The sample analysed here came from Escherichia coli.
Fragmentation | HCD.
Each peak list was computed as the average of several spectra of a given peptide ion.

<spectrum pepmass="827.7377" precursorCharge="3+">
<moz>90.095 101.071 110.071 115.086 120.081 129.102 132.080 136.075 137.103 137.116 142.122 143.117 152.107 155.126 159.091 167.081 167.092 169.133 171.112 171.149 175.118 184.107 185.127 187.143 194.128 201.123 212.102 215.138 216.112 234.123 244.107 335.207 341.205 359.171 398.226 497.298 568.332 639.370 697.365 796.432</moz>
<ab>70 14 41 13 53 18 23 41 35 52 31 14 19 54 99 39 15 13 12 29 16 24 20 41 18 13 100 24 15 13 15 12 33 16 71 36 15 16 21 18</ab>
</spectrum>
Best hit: LTPNFSTWR(+10.01)PC(+58.01)DQVEAAVGWK(+8.01)
Chance of being right: 0.90
PTMs: a heavy SILAC label on R9, carboxymethylation on C11 and a heavy SILAC label on K21; Elemental formula: C99[13C]12H163N23[15N]6O33S; Cleavages seen: 7 of 20; Organism: Escherichia coli
Identified fragments: y1 +K(+8.01) = 155.126, y2 +W = 341.205, y3 +G = 398.226, y4 +V = 497.298, y5 +A = 568.332, y6 +A = 639.370, b2 +LT = 215.138, y1-H2O = 137.116, a2 = 187.143, internal-PNF = 359.171, imm(Q) = 101.071, imm(F) = 120.081, imm(W) = 159.091